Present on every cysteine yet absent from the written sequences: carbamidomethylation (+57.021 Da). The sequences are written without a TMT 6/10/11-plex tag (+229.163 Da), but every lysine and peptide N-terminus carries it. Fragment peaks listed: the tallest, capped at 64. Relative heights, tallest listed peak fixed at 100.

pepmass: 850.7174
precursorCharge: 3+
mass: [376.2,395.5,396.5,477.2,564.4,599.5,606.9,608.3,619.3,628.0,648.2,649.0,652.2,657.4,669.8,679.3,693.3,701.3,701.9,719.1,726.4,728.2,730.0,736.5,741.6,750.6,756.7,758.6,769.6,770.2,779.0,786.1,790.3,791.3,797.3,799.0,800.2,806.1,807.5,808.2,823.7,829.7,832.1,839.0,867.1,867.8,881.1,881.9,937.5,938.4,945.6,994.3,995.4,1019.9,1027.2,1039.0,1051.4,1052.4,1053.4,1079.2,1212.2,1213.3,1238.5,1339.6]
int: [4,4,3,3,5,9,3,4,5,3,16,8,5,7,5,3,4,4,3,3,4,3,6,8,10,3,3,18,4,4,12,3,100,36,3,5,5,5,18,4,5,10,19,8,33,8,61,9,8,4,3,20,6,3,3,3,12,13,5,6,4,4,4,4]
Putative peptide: SES(ph)HM(ox)EWTWGGFPESTK
Confidence: about even, 50%
Close rivals: S(ph)ESHM(ox)EWTWGGFPESTK, about even, 40%
The doubt is over which residue is modified.
Source protein: Phosphatidate phosphatase LPIN2 (LPIN2, Q92539) | Species: Homo sapiens | Precursor neutral mass: 2549.130 Da
Fragment ions, assuming the first: 376.2 = y1, 477.2 = y2, 564.4 = y3, 608.3 = b8-H3PO4^2+, 619.3 = y9^2+, 648.2 = b8-H2O^2+, 652.2 = b4-H3PO4, 693.3 = y4, 701.3 = b9-H3PO4^2+, 730.0 = b10-H3PO4^2+, 758.6 = b11-H3PO4^2+, 779.0 = b10^2+, 790.3 = y5, 791.3 = y5 isotope, 807.5 = b11^2+, 832.1 = b12-H3PO4^2+, 881.1 = b12^2+, 937.5 = y6, 938.4 = y6 isotope, 994.3 = y7 or b14^2+, 1039.0 = b16-H3PO4^2+, 1051.4 = y8, 1212.2 = b7

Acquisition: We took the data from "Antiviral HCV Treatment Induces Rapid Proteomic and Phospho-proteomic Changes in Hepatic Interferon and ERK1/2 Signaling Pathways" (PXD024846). Source species: Homo sapiens. Experimental condition: material: liver biopsy; clinical group: chronic hepatitis C virus infection; treatment: before and after direct-acting antiviral therapy mixed in TMT plex. Acquired on Orbitrap Fusion. Fragments were measured at unit resolution, so match them within 0.5 m/z.